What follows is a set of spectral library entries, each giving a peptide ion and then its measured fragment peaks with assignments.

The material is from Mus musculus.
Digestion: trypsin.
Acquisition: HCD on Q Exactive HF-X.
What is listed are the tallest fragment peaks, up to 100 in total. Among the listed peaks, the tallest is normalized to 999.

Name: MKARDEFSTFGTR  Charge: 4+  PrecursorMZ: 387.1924
120.081 ... 999 "immonium F"
129.102 ... 207
136.076 ... 133
157.134 ... 122
175.119 ... 282 "y_1"
199.181 ... 142
227.176 ... 52
246.156 ... 50
254.124 ... 61
258.143 ... 49
276.168 ... 50 "y_2"
333.188 ... 471 "y_3"
425.715 ... 61
439.712 ... 35 "b_7(2+)"
473.309 ... 26
475.267 ... 30
480.257 ... 146 "y_4"
534.266 ... 56
545.299 ... 111
546.307 ... 237
588.264 ... 68
596.356 ... 28
603.356 ... 21
614.377 ... 20
659.386 ... 71
685.408 ... 28
701.350 ... 15
706.315 ... 13
731.349 ... 24 "b_6"
747.374 ... 20
771.348 ... 11
789.353 ... 11
800.372 ... 11
816.397 ... 13
878.422 ... 13 "b_7"
917.440 ... 10
935.455 ... 13
947.441 ... 21 "b_8-H2O"
965.450 ... 11 "b_8"
Probability correct: 99%

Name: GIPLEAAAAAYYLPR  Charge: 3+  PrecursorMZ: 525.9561
120.081 ... 999
129.102 ... 171
136.076 ... 754 "immonium Y"
143.118 ... 507 "a_2"
159.092 ... 328
183.149 ... 179 "internal IP-CO"
205.097 ... 104
211.144 ... 131 "internal IP"
249.123 ... 72
255.145 ... 102 "y_2-NH3"
272.172 ... 215 "y_2"
277.119 ... 135
310.150 ... 86
318.181 ... 93
340.186 ... 170 "internal PLE"
383.240 ... 102
385.255 ... 252 "y_3"
406.161 ... 82
409.216 ... 53
411.226 ... 129 "internal PLEA"
454.276 ... 104
482.260 ... 122 "internal PLEAA"
548.320 ... 553 "y_4"
553.298 ... 224 "internal PLEAAA"
555.324 ... 223
624.334 ... 194
630.321 ... 21
633.353 ... 36
695.370 ... 90
711.382 ... 323 "y_5"
741.403 ... 208
782.420 ... 154 "y_6"
826.478 ... 107
837.437 ... 19
853.458 ... 83 "y_7"
854.480 ... 92
855.495 ... 41
924.496 ... 57 "y_8"
983.529 ... 55
995.525 ... 56 "y_9"
1009.427 ... 13
1066.561 ... 45 "y_10"
1094.561 ... 22
1112.562 ... 43
1195.603 ... 70 "y_11"
1259.622 ... 14
1308.675 ... 17
Probability correct: 99%

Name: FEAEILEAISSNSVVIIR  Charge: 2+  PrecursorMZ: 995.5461
147.113 ... 144
169.097 ... 171
175.119 ... 321 "y_1"
183.149 ... 136
185.093 ... 140
195.113 ... 146
201.088 ... 224 "internal EA"
215.139 ... 156 "internal EI-CO"
243.133 ... 201 "internal EI"
249.124 ... 154 "a_2"
277.119 ... 394 "b_2"
288.202 ... 136 "y_2"
314.172 ... 266 "internal AEI"
337.186 ... 144
340.188 ... 105
348.155 ... 289 "b_3"
365.218 ... 136
390.203 ... 93
401.287 ... 215 "y_3"
428.253 ... 145
443.215 ... 142 "internal EAEI"
449.205 ... 96 "a_4"
461.239 ... 97
477.195 ... 432 "b_4"
500.355 ... 150 "y_4"
545.261 ... 107
562.283 ... 145 "a_5"
586.330 ... 184
590.281 ... 242 "b_5"
592.637 ... 149
648.849 ... 100
649.360 ... 158
658.348 ... 66
661.324 ... 90
699.388 ... 83
703.359 ... 126 "b_6"
705.699 ... 118
722.386 ... 133
763.368 ... 150
774.407 ... 93
790.360 ... 125
800.488 ... 115 "y_7"
852.938 ... 202
876.446 ... 216
887.533 ... 314 "y_8"
888.453 ... 516
903.444 ... 178 "b_8"
974.562 ... 999 "y_9"
993.539 ... 194
1005.492 ... 229
1049.537 ... 81
1058.052 ... 445
1087.650 ... 545 "y_10"
1107.589 ... 147
1140.596 ... 66
1152.564 ... 232
1158.687 ... 599 "y_11"
1160.664 ... 120
1243.635 ... 66
1270.663 ... 84
1287.726 ... 586 "y_12"
1289.708 ... 105
1299.641 ... 84
1320.623 ... 130
1321.602 ... 62
1323.645 ... 67
1334.755 ... 59
1397.735 ... 79
1400.810 ... 592 "y_13"
1513.901 ... 130 "y_14"
1514.878 ... 95
Probability correct: 99%